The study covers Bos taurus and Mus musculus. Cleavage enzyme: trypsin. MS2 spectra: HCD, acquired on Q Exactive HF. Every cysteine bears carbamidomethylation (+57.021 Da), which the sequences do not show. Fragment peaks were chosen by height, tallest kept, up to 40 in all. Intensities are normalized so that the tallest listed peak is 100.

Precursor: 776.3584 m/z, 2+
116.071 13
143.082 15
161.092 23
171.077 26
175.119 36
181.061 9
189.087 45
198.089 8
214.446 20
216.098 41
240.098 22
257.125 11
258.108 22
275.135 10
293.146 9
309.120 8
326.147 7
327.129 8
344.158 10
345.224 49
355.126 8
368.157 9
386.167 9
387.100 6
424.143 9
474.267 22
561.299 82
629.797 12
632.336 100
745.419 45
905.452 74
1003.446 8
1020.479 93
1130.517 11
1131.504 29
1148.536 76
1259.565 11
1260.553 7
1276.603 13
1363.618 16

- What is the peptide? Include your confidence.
  STSQQDCLASEGLR - 99%

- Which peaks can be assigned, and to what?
  y6 632.336
y9 1020.479
y5 561.299
y10 1148.536
y8 905.452
y3 345.224
b2 189.087
y7 745.419
SQ internal 216.098
y1 175.119
y10-NH3 1131.504
b2-H2O 171.077
a2 161.092
y4 474.267
b3-H2O 258.108
y12 1363.618
y11 1276.603
y11-H2O(2+) 629.797
y10-H2O 1130.517
QQ internal 257.125
y11-NH3 1259.565
SQQ internal 344.158
b4-H2O 386.167
y9-NH3 1003.446
SQ-H2O internal 198.089
SQQ-H2O internal 326.147